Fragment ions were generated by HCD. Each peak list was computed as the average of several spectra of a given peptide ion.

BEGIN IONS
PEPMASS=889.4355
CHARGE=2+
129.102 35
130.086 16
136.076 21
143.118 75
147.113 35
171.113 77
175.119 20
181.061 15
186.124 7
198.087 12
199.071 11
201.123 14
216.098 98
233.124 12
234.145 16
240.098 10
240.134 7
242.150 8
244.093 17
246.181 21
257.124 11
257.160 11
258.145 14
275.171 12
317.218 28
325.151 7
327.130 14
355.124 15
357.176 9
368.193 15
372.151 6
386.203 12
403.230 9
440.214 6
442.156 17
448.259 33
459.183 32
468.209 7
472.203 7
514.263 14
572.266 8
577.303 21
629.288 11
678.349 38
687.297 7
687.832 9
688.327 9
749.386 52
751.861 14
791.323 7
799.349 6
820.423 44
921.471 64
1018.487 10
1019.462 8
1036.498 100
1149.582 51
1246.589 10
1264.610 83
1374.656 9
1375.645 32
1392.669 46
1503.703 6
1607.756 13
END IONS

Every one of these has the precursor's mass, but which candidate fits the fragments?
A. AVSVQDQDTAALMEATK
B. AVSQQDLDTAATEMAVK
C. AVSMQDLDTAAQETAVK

Final answer: B, AVSQQDLDTAATEMAVK. How many b and y ions match? 4 for A, 19 for B and 6 for C.

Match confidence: 99%
Matched peaks: 129.102 -> y(1)-H2O | 130.086 -> y(1)-NH3 | 143.118 -> a(2) | 147.113 -> y(1) | 171.113 -> b(2) | 198.087 -> SQ-H2O internal | 216.098 -> SQ internal | 240.134 -> b(3)-H2O | 244.093 -> QD internal | 246.181 -> y(2) | 257.124 -> QQ internal | 258.145 -> b(3) | 317.218 -> y(3) | 357.176 -> QDL internal | 368.193 -> b(4)-H2O | 372.151 -> QQD internal | 386.203 -> b(4) | 448.259 -> y(4) | 459.183 -> SQQD internal | 472.203 -> QDLD internal | 514.263 -> b(5) | 577.303 -> y(5) | 629.288 -> b(6) | 678.349 -> y(6) | 687.832 -> y(13)-H2O++ | 688.327 -> y(13)-NH3++ | 749.386 -> y(7) | 751.861 -> y(14)-H2O++ | 820.423 -> y(8) | 921.471 -> y(9) | 1018.487 -> y(10)-H2O | 1019.462 -> y(10)-NH3 | 1036.498 -> y(10) | 1149.582 -> y(11) | 1246.589 -> y(12)-H2O | 1264.610 -> y(12) | 1374.656 -> y(13)-H2O | 1375.645 -> y(13)-NH3 | 1392.669 -> y(13) | 1503.703 -> y(14)-NH3 | 1607.756 -> y(15)